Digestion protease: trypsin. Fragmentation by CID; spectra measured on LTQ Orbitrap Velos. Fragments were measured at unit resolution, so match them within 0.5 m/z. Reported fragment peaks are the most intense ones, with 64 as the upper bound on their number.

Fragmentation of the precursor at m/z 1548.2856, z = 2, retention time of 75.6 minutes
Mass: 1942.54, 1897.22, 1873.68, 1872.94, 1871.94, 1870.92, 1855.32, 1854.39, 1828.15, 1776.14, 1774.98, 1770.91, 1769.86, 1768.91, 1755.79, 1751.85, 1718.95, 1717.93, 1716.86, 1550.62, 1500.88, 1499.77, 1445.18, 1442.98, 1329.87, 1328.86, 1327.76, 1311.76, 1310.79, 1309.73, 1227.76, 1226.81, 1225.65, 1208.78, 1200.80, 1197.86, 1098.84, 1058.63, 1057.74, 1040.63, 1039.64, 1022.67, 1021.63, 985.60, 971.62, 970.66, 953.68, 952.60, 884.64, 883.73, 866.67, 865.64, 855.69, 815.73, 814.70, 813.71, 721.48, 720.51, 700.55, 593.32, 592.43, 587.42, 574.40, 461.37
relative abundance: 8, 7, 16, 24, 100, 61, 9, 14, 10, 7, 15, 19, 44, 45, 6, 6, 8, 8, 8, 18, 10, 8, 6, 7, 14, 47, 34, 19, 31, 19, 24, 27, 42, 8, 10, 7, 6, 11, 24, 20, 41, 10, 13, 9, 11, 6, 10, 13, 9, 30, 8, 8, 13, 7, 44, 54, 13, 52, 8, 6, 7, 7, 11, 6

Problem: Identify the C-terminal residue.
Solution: Arginine [R].

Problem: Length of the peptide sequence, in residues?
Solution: Peptide length = 27 residues.

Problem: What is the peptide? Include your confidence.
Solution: [+304.2054]-SSLQYSSPAPGGC[+57.0215]GDQTLGDLLLTPTR 99%

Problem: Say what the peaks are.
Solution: {"461.37": "b2-H2O", "574.40": "b3-H2O", "587.42": "y5", "592.43": "b3", "700.55": "y6", "720.51": "b4", "721.48": "b4 iso1", "813.71": "y7", "855.69": "a5", "865.64": "b5-H2O", "866.67": "b5-NH3", "883.73": "b5", "884.64": "b5 iso1", "952.60": "b6-H2O", "970.66": "b6", "971.62": "y19^2", "985.60": "y9", "1039.64": "b7-H2O", "1057.74": "b7", "1058.63": "b7 iso1", "1098.84": "y10", "1197.86": "a9", "1208.78": "b9-NH3", "1225.65": "b9", "1226.81": "b9 iso1", "1310.79": "y12-NH3", "1311.76": "y12-NH3 iso1", "1327.76": "y12", "1442.98": "y13", "1499.77": "y14", "1500.88": "y14 iso1", "1716.86": "y16", "1717.93": "y16 iso1", "1751.85": "b15-NH3", "1755.79": "y17-H2O", "1768.91": "b15", "1769.86": "b15 iso1", "1870.92": "y18"}

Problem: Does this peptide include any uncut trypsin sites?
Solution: None were missed.

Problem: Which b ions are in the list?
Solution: b3, b4, b5, b6, b7, b9 and b15.